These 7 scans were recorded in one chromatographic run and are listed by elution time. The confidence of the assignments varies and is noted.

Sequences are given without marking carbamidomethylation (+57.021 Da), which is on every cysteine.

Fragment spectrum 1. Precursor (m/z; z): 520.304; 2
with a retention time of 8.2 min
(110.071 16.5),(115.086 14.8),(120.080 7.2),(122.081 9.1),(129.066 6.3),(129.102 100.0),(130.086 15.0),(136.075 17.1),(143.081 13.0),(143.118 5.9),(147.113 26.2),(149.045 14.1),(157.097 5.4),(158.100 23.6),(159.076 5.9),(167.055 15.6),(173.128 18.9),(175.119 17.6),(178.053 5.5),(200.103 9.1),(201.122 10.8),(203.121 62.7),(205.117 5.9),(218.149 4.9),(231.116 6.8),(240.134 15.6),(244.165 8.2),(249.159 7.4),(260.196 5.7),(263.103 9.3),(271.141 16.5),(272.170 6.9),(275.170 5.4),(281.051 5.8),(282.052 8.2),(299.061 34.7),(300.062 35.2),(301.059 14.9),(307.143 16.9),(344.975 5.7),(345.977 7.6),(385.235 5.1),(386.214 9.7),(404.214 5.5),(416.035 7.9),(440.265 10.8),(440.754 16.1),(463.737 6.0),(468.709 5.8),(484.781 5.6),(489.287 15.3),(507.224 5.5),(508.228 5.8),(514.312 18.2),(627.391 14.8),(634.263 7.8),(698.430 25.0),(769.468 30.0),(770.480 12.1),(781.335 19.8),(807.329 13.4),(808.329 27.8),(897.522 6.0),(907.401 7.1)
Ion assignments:
  175.119 y1
  272.170 y2
  386.214 y3
  514.312 y4
  627.391 y5
  698.430 y6
  769.468 y7
  385.235 y7²⁺
  897.522 y8
  484.781 y9²⁺
  143.081 b2
  271.141 b3
  440.754 y8-NH3²⁺
  115.086 a2
Proposed peptides: {"AAQAAIKNPR": "near certain"}
Calculated monoisotopic mass: 1038.5934 Da
Intensity explained: 22%
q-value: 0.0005
Neutral mass: 1038.593 Da

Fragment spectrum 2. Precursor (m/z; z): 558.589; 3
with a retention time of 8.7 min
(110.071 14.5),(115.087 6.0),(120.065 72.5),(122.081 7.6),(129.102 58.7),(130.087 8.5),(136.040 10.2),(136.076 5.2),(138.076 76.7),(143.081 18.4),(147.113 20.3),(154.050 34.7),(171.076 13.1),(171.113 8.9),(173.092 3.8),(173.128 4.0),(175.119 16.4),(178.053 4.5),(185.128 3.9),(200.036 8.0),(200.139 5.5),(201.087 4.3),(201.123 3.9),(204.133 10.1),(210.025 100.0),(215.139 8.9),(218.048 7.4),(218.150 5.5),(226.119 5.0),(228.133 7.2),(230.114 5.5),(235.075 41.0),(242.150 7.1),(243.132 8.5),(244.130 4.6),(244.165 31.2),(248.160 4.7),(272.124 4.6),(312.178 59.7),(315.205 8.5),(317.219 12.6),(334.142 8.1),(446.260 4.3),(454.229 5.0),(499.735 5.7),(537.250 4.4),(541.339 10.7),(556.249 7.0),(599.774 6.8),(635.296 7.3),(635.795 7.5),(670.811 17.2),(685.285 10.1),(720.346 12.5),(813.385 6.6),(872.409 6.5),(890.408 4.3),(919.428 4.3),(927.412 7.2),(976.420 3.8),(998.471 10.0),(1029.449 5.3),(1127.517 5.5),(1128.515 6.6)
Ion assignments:
  175.119 y1
  312.178 y2
  556.249 y4
  685.285 y5
  813.385 y6
  927.412 y7
  998.471 y8
  499.735 y8²⁺
  1127.517 y9
  599.774 y10²⁺
  334.142 y5-H2O²⁺
  110.071 imm H
  1128.515 y9 M+1
Proposed peptides: {"MVQDAEANKEEDHR with an M+2 precursor": "near certain"}
Calculated monoisotopic mass: 1670.7318 Da
Intensity explained: 18%
Neutral mass: 1672.745 Da (M+2 peak)

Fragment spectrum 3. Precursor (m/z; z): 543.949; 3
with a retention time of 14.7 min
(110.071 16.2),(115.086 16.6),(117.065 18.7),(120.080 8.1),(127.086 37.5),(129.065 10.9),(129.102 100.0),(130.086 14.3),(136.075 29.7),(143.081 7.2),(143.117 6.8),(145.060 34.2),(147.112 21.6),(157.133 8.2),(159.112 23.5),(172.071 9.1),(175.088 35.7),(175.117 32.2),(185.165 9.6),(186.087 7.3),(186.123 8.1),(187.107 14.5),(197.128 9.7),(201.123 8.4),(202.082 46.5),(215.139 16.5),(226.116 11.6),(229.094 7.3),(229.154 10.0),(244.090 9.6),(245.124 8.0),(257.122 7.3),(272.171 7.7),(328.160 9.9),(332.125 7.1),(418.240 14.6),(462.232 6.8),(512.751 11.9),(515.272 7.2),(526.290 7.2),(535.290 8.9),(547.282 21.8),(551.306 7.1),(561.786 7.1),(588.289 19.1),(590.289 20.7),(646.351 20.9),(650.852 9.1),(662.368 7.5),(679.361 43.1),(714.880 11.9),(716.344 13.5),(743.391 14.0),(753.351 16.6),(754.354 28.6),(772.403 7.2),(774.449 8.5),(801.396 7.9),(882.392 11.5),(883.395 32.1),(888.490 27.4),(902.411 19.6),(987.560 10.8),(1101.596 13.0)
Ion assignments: none
Proposed peptides: unknown
Neutral mass: 1628.825 Da

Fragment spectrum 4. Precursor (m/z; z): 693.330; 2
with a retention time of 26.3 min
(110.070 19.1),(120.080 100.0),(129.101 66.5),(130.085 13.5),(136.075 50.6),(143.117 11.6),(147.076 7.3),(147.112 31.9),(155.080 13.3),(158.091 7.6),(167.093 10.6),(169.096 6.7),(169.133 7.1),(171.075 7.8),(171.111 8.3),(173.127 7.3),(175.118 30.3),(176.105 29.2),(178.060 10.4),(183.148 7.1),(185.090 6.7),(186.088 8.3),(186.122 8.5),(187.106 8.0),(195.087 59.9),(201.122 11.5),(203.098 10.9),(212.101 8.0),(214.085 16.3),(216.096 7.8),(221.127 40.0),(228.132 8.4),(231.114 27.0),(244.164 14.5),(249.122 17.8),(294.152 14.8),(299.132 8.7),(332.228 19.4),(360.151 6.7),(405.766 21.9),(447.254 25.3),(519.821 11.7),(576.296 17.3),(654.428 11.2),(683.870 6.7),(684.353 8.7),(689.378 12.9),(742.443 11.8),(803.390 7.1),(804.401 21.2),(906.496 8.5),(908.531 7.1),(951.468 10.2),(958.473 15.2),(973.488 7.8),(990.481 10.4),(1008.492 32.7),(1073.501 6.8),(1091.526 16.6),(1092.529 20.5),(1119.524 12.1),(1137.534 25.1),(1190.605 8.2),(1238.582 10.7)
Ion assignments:
  147.112 y1
  332.228 y3
  447.254 y4
  576.296 y5
  689.378 y6
  804.401 y7
  951.468 y8
  1008.492 y9
  1137.534 y10
  1238.582 y11
  249.122 b2
  129.101 y1-H2O
  130.085 y1-NH3
  990.481 y9-H2O
  1119.524 y10-H2O
  231.114 b2-H2O
  360.151 b3-H2O
  221.127 a2
  120.080 imm F
Proposed peptides: {"FTEGFDIEN(deam)GKK": "near certain"}
Calculated monoisotopic mass: 1384.6511 Da
Intensity explained: 46%
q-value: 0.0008
Neutral mass: 1384.645 Da

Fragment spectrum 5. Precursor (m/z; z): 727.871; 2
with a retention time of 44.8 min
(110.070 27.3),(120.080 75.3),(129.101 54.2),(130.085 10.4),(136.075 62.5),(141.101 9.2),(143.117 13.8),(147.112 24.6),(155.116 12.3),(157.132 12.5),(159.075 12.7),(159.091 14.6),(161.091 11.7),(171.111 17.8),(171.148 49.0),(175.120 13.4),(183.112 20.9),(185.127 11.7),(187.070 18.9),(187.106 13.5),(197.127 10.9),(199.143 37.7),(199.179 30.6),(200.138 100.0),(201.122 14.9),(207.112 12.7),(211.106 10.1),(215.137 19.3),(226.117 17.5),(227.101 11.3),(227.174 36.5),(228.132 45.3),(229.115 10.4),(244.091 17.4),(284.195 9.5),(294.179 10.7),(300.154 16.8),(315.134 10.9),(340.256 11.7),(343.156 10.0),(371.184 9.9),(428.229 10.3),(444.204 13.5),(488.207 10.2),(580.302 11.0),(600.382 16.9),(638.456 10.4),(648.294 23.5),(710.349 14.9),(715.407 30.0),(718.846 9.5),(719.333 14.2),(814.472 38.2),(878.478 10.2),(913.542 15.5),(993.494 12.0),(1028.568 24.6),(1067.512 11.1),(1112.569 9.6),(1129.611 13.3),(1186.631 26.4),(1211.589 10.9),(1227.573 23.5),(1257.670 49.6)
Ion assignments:
  161.091 y2
  648.294 y6
  1112.569 y10
  1227.573 y11
  228.132 b2
  343.156 b3
  444.204 b4
  993.494 y9-H2O
  211.106 b2-NH3
  200.138 a2
  718.846 precursor-H2O²⁺
  488.207 int. PQFD
  110.070 imm H
  120.080 imm F
Proposed peptides: {"NLDTLLHPQFDAA": "toss-up"}
Neutral mass: 1453.727 Da

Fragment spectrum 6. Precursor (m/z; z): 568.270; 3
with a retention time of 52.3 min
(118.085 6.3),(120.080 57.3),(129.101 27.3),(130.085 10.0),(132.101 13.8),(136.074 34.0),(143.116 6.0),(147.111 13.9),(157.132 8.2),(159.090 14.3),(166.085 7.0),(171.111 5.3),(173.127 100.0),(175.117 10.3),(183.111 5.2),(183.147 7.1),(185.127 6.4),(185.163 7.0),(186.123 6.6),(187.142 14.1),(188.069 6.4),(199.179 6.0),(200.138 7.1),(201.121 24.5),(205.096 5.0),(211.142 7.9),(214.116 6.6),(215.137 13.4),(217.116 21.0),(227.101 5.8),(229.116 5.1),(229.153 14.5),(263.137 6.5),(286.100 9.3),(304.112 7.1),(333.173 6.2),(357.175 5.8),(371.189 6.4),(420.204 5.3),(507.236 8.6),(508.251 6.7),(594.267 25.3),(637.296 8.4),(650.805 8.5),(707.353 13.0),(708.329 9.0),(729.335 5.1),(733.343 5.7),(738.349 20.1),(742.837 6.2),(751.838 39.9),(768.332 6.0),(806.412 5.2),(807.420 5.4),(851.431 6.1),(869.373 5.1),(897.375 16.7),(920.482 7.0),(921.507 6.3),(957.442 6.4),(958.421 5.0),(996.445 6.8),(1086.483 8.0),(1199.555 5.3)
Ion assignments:
  147.111 y1
  333.173 y3
  420.204 y4
  507.236 y5
  594.267 y6
  707.353 y7
  806.412 y8
  1086.483 y10
  1199.555 y11
  650.805 y12²⁺
  708.329 y13²⁺
  751.838 y14²⁺
  201.121 b2
  768.332 b7
  897.375 b8
  996.445 b9
  129.101 y1-H2O
  130.085 y1-NH3
  742.837 y14-H2O²⁺
  183.111 b2-H2O
  173.127 a2
  869.373 a8
  187.142 int. TL-CO
  215.137 int. TL
  229.116 int. EV
  286.100 int. SDT-H2O
  304.112 int. SDT
  807.420 y8 M+1
Proposed peptides: {"SLSDTLEEVLSSSGEK with a sodium ion in place of a proton (+21.982 Da); the site is not settled": "very likely"}
Neutral mass: 1701.788 Da

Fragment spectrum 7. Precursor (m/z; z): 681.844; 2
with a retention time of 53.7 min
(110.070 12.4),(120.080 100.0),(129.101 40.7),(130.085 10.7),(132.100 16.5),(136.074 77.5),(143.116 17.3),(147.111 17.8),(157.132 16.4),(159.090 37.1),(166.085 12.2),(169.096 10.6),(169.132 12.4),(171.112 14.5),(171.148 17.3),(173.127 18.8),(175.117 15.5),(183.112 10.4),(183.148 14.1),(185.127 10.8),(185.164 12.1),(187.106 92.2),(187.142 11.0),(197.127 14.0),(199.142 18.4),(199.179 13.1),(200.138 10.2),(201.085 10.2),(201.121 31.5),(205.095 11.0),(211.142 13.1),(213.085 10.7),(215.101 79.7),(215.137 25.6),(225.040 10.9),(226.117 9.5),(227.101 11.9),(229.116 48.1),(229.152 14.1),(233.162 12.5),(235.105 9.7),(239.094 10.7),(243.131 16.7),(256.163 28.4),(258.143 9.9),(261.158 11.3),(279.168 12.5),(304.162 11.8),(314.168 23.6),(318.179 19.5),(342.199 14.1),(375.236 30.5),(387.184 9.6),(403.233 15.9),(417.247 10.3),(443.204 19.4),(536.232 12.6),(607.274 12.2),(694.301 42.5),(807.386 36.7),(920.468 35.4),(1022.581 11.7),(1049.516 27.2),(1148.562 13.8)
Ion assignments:
  147.111 y1
  536.232 y4
  607.274 y5
  694.301 y6
  807.386 y7
  920.468 y8
  1049.516 y9
  215.101 b2
  314.168 b3
  443.204 b4
  129.101 y1-H2O
  130.085 y1-NH3
  258.143 y2-H2O
  387.184 y3-H2O
  187.106 a2
  342.199 int. VEL
Proposed peptides: {"DVVELISAMEEK": "near certain"}
Calculated monoisotopic mass: 1361.6748 Da
Intensity explained: 35%
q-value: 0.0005
Neutral mass: 1361.673 Da

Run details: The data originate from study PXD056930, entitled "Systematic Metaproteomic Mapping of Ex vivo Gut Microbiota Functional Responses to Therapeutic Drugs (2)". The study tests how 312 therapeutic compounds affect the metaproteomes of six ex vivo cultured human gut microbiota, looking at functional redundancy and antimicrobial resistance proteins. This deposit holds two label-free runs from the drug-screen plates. Protease for the digest: trypsin. Mass spectrometer: Orbitrap Exploris 480. Fragmentation method: HCD.